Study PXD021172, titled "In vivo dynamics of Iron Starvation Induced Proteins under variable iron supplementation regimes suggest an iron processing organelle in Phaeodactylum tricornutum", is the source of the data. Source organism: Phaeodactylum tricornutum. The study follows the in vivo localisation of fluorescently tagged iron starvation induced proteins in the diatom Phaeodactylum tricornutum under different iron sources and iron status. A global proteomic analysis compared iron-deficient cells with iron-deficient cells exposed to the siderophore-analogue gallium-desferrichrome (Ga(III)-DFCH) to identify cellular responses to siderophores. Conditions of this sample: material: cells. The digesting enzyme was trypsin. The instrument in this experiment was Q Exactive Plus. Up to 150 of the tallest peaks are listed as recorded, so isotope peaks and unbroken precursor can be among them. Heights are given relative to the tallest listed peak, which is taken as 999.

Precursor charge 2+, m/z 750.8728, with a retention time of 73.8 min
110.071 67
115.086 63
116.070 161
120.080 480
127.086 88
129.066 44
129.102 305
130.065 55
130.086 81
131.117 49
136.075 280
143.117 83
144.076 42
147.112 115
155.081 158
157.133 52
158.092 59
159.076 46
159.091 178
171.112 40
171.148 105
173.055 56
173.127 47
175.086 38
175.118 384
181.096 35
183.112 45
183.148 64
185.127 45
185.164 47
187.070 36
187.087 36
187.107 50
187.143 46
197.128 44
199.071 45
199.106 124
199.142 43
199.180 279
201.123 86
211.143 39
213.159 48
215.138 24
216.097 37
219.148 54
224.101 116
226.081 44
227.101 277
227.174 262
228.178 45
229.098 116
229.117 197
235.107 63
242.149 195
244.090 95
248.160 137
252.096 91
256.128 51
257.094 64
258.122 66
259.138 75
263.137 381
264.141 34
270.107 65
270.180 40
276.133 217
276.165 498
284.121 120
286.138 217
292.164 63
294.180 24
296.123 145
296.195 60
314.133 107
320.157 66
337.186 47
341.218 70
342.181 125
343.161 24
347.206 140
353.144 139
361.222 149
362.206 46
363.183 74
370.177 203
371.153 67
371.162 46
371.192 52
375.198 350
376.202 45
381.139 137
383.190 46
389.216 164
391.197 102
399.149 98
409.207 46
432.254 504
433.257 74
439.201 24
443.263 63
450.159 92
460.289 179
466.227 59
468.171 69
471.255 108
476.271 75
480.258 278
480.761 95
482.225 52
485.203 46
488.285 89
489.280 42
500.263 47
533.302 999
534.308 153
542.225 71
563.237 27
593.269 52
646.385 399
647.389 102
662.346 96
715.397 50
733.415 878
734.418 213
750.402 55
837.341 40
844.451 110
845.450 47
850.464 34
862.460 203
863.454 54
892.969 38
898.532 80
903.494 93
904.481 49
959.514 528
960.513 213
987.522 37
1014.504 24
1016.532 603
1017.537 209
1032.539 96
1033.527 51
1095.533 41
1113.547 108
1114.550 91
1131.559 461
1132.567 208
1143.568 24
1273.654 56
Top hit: C[+39.9949]LIDGPESITGVTR [favoured]
Explained peaks: 175.118 -> y1 +R, 276.165 -> y2 +T, 432.254 -> y4 +GV, 533.302 -> y5 +T, 646.385 -> y6 +I, 733.415 -> y7 +S, 862.460 -> y8 +E, 959.514 -> y9 +P, 480.258 -> y9^2, 1016.532 -> y10 +G, 1131.559 -> y11 +D, 257.094 -> b2 +C[+39.9949]L, 370.177 -> b3 +I, 485.203 -> b4 +D, 542.225 -> b5 +G, 158.092 -> y1-NH3, 259.138 -> y2-NH3, 844.451 -> y8-H2O, 471.255 -> y9-H2O^2, 1113.547 -> y11-H2O, 837.341 -> b8-H2O, 229.098 -> a2, 342.181 -> a3, 127.086 -> internal GP-CO, 155.081 -> internal GP, 159.076 -> internal TG, 173.055 -> internal DG, 173.127 -> internal SI-CO, 183.112 -> internal SI-H2O, 187.143 -> internal IT-CO, 197.128 -> internal IT-H2O, 199.106 -> internal PE-CO, 199.180 -> internal LI-CO, 201.123 -> internal SI, 215.138 -> internal IT, 227.101 -> internal PE, 227.174 -> internal LI, 229.117 -> internal ID, 270.107 -> internal DGP, 284.121 -> internal GPE, 286.138 -> internal IDG, 296.123 -> internal PES-H2O, 314.133 -> internal PES, 371.153 -> internal GPES, 383.190 -> internal IDGP, 399.149 -> internal DGPE, 228.178 -> internal LI M+1, 433.257 -> y4 M+1, 480.761 -> y9^2 M+1, 534.308 -> y5 M+1, 647.389 -> y6 M+1, 734.418 -> y7 M+1, 845.450 -> y8-H2O M+1, 960.513 -> y9 M+1, 1017.537 -> y10 M+1, 1114.550 -> y11-H2O M+1, 1132.567 -> y11 M+1